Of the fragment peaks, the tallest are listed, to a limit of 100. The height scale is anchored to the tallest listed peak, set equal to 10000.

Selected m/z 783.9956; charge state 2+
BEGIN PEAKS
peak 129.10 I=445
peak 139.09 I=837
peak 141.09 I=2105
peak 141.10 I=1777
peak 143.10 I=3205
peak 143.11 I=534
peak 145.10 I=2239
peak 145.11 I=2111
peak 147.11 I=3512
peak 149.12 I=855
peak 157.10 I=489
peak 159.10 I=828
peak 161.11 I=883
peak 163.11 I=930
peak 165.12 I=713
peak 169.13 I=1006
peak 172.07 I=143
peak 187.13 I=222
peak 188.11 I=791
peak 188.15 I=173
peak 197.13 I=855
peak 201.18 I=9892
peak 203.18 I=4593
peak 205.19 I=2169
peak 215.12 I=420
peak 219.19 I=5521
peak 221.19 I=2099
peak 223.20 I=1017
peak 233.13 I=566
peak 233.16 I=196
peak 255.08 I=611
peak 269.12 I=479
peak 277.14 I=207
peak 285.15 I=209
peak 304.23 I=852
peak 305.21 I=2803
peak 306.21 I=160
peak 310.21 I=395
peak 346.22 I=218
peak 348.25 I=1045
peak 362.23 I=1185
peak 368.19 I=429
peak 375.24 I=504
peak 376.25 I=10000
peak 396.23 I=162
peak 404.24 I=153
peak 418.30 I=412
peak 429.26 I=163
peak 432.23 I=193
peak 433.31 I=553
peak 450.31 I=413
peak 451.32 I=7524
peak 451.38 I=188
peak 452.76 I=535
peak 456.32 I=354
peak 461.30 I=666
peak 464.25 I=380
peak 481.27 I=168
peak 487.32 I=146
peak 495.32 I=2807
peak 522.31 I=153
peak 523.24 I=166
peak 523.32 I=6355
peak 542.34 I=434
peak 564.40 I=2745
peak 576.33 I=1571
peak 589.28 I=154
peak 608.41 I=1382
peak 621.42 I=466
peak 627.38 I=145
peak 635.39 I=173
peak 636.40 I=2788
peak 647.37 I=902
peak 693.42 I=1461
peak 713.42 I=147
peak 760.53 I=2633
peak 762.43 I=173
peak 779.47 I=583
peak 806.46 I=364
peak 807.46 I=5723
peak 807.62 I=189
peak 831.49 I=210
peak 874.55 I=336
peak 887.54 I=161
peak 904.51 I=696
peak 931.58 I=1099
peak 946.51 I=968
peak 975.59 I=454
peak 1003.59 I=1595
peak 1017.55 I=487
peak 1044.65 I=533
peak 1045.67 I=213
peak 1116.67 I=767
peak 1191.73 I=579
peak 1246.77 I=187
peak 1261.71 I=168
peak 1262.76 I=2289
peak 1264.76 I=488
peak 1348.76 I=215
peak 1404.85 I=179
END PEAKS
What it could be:
- [+304.2054]-AFIGNPVIK[+304.2054] (confidence 99%)
PTMs: an iTRAQ 8-plex tag on the N-terminus and an iTRAQ 8-plex tag on K9 | Elemental formula: C60[13C]14H123N17[15N]2O17 | Mass error: +0.7 ppm | Cleavages seen: 8 of 8 | Protein: ATP synthase subunit delta (atpH, B0JWV0) | Organism: Microcystis aeruginosa | Neutral mass: 1565.977 Da | Order taken from the database: none
Labelled peaks: 376.25 = b1+ | 451.32 = y1+ | 523.32 = b2+ | 807.46 = b5+ | 495.32 = a2+ | 305.21 = cleaved tag | 636.40 = b3+ | 564.40 = y2+ | 760.53 = y4+ | 1003.59 = b7+ | 693.42 = b4+ | 608.41 = a3+ | 931.58 = y6+ | 348.25 = a1+ | 1116.67 = b8+ | 904.51 = b6+ | 779.47 = a5+ | 1191.73 = y8+ | 433.31 = y1-H2O+ | 1044.65 = y7+ | 269.12 = internal GNP | 975.59 = a7+ | 368.19 = internal GNPV | 310.21 = internal PVI | 874.55 = y5+ | 285.15 = internal IGN

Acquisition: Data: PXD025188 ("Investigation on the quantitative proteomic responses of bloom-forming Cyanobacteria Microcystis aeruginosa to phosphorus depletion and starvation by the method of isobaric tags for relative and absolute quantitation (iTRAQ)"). Sample from Microcystis aeruginosa. The sample: strain: FACHB-905; material: cells; medium: BG-11 with varied phosphorus; time: 7 days; mixed conditions: phosphorus 5.4 mg/L (2 replicates), 0.054 mg/L (3 replicates), 0 mg/L (3 replicates); fraction: SCX fraction 6. The peptides result from digestion with trypsin. Spectra were acquired by HCD fragmentation; the instrument was Q Exactive HF.